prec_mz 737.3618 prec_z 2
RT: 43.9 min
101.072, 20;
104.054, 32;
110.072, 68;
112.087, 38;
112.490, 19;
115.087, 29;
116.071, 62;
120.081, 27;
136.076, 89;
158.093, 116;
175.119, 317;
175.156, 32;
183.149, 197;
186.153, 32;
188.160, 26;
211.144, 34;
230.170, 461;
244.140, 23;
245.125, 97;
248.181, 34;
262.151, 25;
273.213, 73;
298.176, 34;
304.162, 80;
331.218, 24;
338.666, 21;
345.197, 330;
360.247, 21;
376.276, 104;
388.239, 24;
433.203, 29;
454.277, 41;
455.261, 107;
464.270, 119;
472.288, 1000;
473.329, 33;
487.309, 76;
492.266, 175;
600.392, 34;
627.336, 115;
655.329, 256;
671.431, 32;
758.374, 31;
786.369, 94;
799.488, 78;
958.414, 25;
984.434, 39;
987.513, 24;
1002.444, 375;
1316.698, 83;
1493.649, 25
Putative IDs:
#1 (+229.16)-DFYMTDPISR (near certain, 99%)
Elemental formula: C63[13C]4H101N14[15N]O20S
Bonds covered: 7 of 9
Taxon: Danio rerio
Measured neutral mass: 1472.709 Da
Peak labels: 104.05 -> imm. M, 112.09 -> imm. R-17, 120.08 -> imm. F, 136.08 -> imm. Y, 158.09 -> y1-17, 175.12 -> y1, 183.15 -> int(PI-28), 211.14 -> int(PI), 230.17 -> whole tag, 244.14 -> y2-18, 245.13 -> y2-17, 262.15 -> y2, 298.18 -> int(PIS), 345.20 -> b1, 454.28 -> y4-18, 455.26 -> y4-17, 464.27 -> a2, 472.29 -> y4, 492.27 -> b2, 627.34 -> a3, 655.33 -> b3, 758.37 -> a4, 786.37 -> b4, 984.43 -> b6-18, 1002.44 -> b6
Probable second peptide in the scan: (+229.16)-TGVLAQLEEER [z=2] - 304.16 -> y2, 388.24 -> b2, 433.20 -> y3, 487.31 -> b3, 600.39 -> b4, 671.43 -> b5, 799.49 -> b6, 987.51 -> y8

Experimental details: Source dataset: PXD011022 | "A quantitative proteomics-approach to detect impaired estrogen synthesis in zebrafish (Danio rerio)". Species: Danio rerio. Conditions of this sample: material: testis; time: 21 days exposure. Digestion of the proteins employed trypsin. The instrument used was Q Exactive.